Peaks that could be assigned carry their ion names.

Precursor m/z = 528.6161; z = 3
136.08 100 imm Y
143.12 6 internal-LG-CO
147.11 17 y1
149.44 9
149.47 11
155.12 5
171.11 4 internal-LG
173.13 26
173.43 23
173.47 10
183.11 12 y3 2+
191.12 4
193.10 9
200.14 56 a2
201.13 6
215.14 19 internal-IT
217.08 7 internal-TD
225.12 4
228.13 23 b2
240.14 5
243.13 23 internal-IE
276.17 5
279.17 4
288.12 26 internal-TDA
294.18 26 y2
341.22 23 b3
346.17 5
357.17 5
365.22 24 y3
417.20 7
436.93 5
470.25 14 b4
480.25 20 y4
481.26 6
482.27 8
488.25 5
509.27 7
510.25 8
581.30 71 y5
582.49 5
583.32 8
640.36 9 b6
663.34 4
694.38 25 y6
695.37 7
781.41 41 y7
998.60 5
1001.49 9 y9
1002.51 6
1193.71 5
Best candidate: NLIELGYSITDAFK (0.99)
Modifications: none
Elemental formula: C73H114N16O23
Bonds covered: 12 of 13
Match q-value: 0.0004
Organism: Fusobacterium nucleatum
Neutral mass: 1582.826 Da
Stretches of unproven order: N1-L2

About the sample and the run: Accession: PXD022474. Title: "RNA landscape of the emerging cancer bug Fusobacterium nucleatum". The sample is from Fusobacterium nucleatum subsp. nucleatum ATCC 23726. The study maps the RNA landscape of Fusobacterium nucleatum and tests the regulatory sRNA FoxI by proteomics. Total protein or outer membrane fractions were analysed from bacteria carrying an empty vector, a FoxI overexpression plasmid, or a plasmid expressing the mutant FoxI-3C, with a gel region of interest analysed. Sample details: strain: ATCC 23726. Proteolysis: trypsin. The mass spectrometer used was Orbitrap Fusion, with HCD as the fragmentation method.